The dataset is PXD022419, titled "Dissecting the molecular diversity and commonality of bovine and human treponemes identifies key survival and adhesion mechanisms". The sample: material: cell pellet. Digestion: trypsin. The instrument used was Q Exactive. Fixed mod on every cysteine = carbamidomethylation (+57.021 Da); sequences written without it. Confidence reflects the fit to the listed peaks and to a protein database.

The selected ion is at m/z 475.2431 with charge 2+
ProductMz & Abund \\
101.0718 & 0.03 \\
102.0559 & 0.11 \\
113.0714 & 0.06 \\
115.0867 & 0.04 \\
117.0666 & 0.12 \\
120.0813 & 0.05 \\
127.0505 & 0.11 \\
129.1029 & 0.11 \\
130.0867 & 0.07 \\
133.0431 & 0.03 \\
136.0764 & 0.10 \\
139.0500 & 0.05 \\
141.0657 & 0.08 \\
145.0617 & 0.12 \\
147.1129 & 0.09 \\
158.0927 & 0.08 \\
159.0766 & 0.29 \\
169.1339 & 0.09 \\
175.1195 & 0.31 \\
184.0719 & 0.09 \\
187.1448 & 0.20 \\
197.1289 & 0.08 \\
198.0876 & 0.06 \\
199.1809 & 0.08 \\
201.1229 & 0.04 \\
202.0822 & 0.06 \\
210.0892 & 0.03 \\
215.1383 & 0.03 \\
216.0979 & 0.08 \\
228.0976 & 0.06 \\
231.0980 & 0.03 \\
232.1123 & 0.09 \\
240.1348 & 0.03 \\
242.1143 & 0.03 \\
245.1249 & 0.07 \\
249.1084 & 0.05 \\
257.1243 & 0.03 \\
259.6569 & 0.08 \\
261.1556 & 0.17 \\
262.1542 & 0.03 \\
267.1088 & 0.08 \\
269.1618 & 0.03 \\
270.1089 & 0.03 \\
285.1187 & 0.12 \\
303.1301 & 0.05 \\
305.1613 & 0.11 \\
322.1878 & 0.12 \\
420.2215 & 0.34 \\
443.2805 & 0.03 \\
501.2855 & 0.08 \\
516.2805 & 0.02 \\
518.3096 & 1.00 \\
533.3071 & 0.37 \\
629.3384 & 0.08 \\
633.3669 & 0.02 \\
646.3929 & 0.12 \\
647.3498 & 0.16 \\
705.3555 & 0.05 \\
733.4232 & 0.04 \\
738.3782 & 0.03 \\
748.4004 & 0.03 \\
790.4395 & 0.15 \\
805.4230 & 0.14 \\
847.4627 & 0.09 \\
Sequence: GSGTEPVFR - 0.99
Modified residues: none; Elemental formula: C41H64N12O14; Precursor mass error: +5.4 ppm; Cleavages seen: 6 of 8; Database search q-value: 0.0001; Precursor neutral mass: 948.472 Da; Residues whose order the peaks leave open: G1-S2, P6-V7
Fragment annotation: [(175.1195, "y1 +R"), (322.1878, "y2 +F"), (518.3096, "y4 +PV"), (259.6569, "y4^2"), (647.3498, "y5 +E"), (748.4004, "y6 +T"), (805.4230, "y7 +G"), (145.0617, "b2 +GS"), (202.0822, "b3 +G"), (303.1301, "b4 +T"), (158.0927, "y1-NH3"), (305.1613, "y2-NH3"), (501.2855, "y4-NH3"), (629.3384, "y5-H2O"), (127.0505, "b2-H2O"), (184.0719, "b3-H2O"), (285.1187, "b4-H2O"), (117.0666, "a2"), (169.1339, "internal-PV-CO"), (197.1289, "internal-PV"), (231.0980, "internal-TE"), (102.0559, "imm(E)"), (120.0813, "imm(F)")]
Likely interfering peptide: TGGSLLGTSR, 2+, precursor 474.76. Ions: b2 159.0766, b3 216.0979, y4 420.2215, y5 533.3071, y6 646.3929, y7 733.4232, y8 790.4395, y9 847.4627